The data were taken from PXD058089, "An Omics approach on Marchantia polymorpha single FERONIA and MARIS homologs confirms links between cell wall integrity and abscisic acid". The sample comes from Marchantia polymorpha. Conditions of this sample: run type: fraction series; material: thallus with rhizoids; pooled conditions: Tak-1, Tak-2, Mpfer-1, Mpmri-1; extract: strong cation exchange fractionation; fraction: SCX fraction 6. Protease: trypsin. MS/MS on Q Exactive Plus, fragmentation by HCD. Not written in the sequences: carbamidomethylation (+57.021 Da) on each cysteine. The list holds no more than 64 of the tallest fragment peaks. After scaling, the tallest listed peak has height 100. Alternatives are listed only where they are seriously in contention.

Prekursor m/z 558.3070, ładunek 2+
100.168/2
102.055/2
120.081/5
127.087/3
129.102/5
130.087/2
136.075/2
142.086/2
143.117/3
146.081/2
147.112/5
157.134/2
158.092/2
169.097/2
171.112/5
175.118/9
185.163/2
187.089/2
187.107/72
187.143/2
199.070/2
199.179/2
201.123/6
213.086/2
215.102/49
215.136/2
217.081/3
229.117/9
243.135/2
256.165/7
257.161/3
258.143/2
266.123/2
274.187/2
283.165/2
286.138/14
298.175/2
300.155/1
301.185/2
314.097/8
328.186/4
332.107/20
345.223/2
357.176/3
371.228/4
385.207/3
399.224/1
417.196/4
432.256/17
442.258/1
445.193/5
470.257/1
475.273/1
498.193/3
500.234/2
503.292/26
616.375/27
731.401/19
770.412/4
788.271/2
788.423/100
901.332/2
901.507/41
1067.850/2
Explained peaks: [(175.118, "y1 +R"), (274.187, "y2 +V"), (345.223, "y3 +A"), (432.256, "y4 +S"), (503.292, "y5 +A"), (616.375, "y6 +L"), (731.401, "y7 +D"), (788.423, "y8 +G"), (901.507, "y9 +I"), (215.102, "b2 +DV"), (328.186, "b3 +I"), (385.207, "b4 +G"), (500.234, "b5 +D"), (158.092, "y1-NH3"), (257.161, "y2-NH3"), (770.412, "y8-H2O"), (187.107, "a2"), (143.117, "IG-CO internal"), (171.112, "IG internal"), (201.123, "DL-CO internal"), (229.117, "DL internal"), (258.143, "SAV internal"), (286.138, "IGD internal"), (300.155, "DLA internal"), (357.176, "GDLA internal"), (399.224, "IGDL internal")]
ID: DVIGDLASAVR
Probability correct: 99%
Modifications: none | Mass error: +1.1 ppm | Matched intensity: 78% | Protein's organism: Marchantia polymorpha | Neutral mass: 1114.599 Da